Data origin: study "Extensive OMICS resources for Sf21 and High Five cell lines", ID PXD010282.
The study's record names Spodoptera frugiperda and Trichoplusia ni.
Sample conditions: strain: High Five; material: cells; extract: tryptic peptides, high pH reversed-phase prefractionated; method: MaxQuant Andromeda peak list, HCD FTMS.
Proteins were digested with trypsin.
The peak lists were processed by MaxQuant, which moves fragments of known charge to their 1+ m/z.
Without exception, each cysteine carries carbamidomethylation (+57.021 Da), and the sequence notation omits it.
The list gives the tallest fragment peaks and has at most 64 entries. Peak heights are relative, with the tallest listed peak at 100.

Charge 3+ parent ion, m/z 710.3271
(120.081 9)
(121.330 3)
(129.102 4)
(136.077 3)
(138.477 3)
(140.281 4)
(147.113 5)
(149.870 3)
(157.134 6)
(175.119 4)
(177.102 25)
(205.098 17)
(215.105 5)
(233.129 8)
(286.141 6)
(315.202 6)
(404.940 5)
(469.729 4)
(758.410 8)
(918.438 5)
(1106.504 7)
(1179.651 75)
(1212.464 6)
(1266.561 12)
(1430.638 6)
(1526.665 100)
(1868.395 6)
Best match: GFVDAIPYCSTCGEEKPAK
Confidence: 90%
Other candidates: n/a
Modifications: only the fixed ones; Formula: C92H141N23O31S2; Monoisotopic mass: 2127.9605 Da; Precursor mass error: -0.5 ppm; Observed mass: 2127.959 Da; Order not shown by the fragments: G1-F2, V3-I6, P7-Y8, S10-T11, G13-K16, P17-A18
Peak labels:
m/z 147.11: y1+
m/z 315.20: y3+
m/z 758.41: y7+
m/z 918.44: y8+
m/z 1106.50: y10+
m/z 1266.56: y11+
m/z 1526.67: y13+
m/z 205.10: b2+
m/z 129.10: y1-H2O+
m/z 177.10: a2+
m/z 215.11: internal VD
m/z 286.14: internal VDA
m/z 120.08: imm. F
m/z 136.08: imm. Y